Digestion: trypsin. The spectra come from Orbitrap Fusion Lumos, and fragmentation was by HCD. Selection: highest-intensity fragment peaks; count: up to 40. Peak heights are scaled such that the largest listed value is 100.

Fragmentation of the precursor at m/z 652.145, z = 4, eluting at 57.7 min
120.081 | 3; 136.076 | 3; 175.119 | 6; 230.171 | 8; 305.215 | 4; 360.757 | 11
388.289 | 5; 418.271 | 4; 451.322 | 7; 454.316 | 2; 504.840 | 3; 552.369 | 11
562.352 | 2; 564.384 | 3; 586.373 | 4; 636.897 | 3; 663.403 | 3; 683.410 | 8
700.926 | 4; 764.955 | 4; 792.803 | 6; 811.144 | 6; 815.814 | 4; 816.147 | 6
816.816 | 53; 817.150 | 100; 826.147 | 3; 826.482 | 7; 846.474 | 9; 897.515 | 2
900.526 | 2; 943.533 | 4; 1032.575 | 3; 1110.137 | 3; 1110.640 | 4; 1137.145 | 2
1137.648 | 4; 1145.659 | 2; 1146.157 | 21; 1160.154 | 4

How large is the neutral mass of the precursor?
2604.551 Da, i.e. (m/z − 1.00728) × 4.

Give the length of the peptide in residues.
It contains 14 residues.

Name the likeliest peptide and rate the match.
(tmtpro)-GK(tmtpro)LTYTQQLEDLK(tmtpro)R (high)

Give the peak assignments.
175.12 is y1, 360.76 is y3 2+, 418.27 is y4 2+, 454.32 is b3 2+, 504.84 is b4 2+, 586.37 is b5 2+, 636.90 is b6 2+, 700.93 is b7 2+, 764.96 is b8 2+, 943.53 is b11 2+, 897.52 is y12-H2O 2+, 136.08 is imm(Y), 305.22 is cleaved tag

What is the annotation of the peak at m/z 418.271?
It is y4 2+ at m/z 418.271: the last 4 residues (DLKR), charge 2+.

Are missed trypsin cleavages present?
n = 2; after K2 and K13.

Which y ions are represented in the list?
y1, y3 and y4.